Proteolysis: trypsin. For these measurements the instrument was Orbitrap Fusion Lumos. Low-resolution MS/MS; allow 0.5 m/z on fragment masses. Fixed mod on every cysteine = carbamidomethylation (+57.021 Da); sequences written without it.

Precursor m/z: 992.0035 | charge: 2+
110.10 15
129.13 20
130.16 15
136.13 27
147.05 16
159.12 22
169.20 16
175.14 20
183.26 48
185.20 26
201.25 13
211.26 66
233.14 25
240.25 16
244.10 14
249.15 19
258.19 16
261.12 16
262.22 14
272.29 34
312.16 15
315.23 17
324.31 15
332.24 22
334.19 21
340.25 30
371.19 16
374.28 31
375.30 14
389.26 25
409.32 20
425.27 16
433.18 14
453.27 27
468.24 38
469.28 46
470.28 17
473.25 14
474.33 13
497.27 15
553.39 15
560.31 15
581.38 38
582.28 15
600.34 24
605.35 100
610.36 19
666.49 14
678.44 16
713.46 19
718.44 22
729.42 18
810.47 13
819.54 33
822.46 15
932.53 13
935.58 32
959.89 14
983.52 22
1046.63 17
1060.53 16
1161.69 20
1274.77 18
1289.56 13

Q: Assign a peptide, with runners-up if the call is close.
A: LPLEQINDAFELMHQGK
Chance of being right: 99%

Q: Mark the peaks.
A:
| m/z | ion |
|---|---|
| 110.10 | imm. H |
| 129.13 | y1-H2O |
| 147.05 | y1 |
| 183.26 | a2 |
| 211.26 | b2 |
| 315.23 | y3-NH3 |
| 324.31 | b3 |
| 332.24 | y3 |
| 425.27 | a4 |
| 453.27 | b4 |
| 469.28 | y4 |
| 470.28 | y4 iso1 |
| 553.39 | a5 |
| 581.38 | b5 |
| 600.34 | y5 |
| 666.49 | a6 |
| 713.46 | y6 |
| 935.58 | y16^2+ |
| 1060.53 | y9 |
| 1289.56 | y11 |

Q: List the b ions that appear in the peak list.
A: b2, b3, b4 and b5.